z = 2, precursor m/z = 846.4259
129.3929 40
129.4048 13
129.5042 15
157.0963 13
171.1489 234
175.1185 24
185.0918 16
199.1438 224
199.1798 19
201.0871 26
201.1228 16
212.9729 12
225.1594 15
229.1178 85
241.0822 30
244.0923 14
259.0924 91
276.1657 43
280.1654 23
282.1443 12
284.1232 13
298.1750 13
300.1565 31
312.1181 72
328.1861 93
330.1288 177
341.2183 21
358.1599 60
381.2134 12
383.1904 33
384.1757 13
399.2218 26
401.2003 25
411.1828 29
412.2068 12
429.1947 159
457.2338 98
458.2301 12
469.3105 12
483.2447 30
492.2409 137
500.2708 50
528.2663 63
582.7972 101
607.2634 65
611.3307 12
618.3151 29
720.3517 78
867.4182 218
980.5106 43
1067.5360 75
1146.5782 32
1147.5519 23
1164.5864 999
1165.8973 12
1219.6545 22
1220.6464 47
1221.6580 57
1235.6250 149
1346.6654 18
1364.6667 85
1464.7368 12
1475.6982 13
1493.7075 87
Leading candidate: VVEEAPSIFLDSETR
ID confidence: 99%
Lower-ranked matches: none found
Molecular formula: C74H118N18O27
Monoisotopic mass: 1690.8414 Da
Precursor error: -2.4 ppm
Explained intensity: 84%
Cleavages seen: 12 of 14
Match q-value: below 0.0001
Protein's organism: Bos taurus
Measured neutral mass: 1690.837 Da
Stretches of unproven order: S12-E13
Fragment ions:
mz,ion
157.0963,PS-CO internal
171.1489,a(2)
175.1185,y(1)
185.0918,PS internal
199.1438,b(2)
201.0871,EA internal
201.1228,SI internal
229.1178,VE internal
241.0822,EE-H2O internal
259.0924,EE internal
276.1657,y(2)
280.1654,PSI-H2O internal
298.1750,PSI internal
312.1181,EEA-H2O internal
328.1861,b(3)
330.1288,EEA internal
358.1599,VEE internal
429.1947,VEEA internal
492.2409,y(4)
500.2708,a(5)
528.2663,b(5)
582.7972,y(10)²⁺
607.2634,y(5)
618.3151,y(11)²⁺
720.3517,y(6)
867.4182,y(7)
980.5106,y(8)
1067.5360,y(9)
1146.5782,y(10)-H2O
1147.5519,y(10)-NH3
1164.5864,y(10)
1235.6250,y(11)
1346.6654,y(12)-H2O
1364.6667,y(12)
1475.6982,y(13)-H2O
1493.7075,y(13)

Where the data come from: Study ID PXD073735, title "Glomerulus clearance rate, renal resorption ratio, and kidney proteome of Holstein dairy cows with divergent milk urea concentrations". The sample material stems from Bos taurus. Experimental condition: strain: German Holstein; material: kidney cortex and medulla; medium: total mixed ration, 15% crude protein. Enzyme used for proteolysis: trypsin. The measurements were made on Q Exactive HF.